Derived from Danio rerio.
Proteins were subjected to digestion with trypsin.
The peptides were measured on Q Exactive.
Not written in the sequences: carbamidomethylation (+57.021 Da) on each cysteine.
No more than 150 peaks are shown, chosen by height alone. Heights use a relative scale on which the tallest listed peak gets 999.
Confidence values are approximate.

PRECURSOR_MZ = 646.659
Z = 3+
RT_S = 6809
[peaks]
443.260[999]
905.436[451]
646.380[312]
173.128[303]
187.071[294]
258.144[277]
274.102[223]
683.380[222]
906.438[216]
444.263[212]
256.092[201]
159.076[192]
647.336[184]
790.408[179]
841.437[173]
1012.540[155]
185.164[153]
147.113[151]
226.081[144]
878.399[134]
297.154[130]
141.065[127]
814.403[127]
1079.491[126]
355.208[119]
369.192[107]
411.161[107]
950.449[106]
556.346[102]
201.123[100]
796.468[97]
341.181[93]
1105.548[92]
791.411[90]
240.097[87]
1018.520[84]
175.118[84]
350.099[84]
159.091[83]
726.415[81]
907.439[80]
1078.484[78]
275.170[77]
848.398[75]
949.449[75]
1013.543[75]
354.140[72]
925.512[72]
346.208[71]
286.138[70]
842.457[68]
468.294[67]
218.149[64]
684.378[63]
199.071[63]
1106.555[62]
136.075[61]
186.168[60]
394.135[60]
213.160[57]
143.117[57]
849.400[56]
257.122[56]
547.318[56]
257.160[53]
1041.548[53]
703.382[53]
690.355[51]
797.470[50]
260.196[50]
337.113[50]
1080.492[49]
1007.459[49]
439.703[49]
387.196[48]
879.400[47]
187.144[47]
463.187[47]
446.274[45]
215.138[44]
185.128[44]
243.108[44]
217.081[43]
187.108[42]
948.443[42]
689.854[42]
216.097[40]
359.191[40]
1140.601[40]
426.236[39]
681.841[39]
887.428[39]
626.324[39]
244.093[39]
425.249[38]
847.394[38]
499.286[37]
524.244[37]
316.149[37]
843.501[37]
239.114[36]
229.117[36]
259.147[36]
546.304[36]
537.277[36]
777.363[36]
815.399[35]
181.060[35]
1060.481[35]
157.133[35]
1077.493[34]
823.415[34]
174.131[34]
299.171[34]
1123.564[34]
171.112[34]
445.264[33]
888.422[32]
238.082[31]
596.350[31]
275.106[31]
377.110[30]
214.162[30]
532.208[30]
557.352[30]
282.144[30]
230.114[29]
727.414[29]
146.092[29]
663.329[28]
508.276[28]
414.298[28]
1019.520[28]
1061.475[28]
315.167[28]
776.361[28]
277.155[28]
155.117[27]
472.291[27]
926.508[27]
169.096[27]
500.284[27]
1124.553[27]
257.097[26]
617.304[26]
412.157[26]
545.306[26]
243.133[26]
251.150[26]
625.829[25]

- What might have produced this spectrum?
  ENQGLQQQSEISQLHAK
Chance of being right: 99%

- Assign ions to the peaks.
  147.113 [y1], 218.149 [y2], 355.208 [y3], 468.294 [y4], 596.350 [y5], 683.380 [y6], 796.468 [y7], 925.512 [y8], 1012.540 [y9], 1140.601 [y10], 244.093 [b2], 201.123 [y2-17], 1123.564 [y10-17], 625.829 [y11-18(2+)], 626.324 [y11-17(2+)], 689.854 [y12-18(2+)], 690.355 [y12-17(2+)], 226.081 [b2-18], 354.140 [b3-18], 411.161 [b4-18], 524.244 [b5-18], 887.428 [b16-18(2+)], 216.097 [a2], 684.378 [y6 M+1], 797.470 [y7 M+1], 926.508 [y8 M+1], 1013.543 [y9 M+1]
Looks chimeric with: GESIDSM(+15.99)IPAQK [z=2] - 187.071 [b2], 274.102 [b3], 275.170 [y2], 346.208 [y3], 443.260 [y4], 556.346 [y5], 703.382 [y6], 790.408 [y7], 905.436 [y8], 1018.520 [y9], 1105.548 [y10]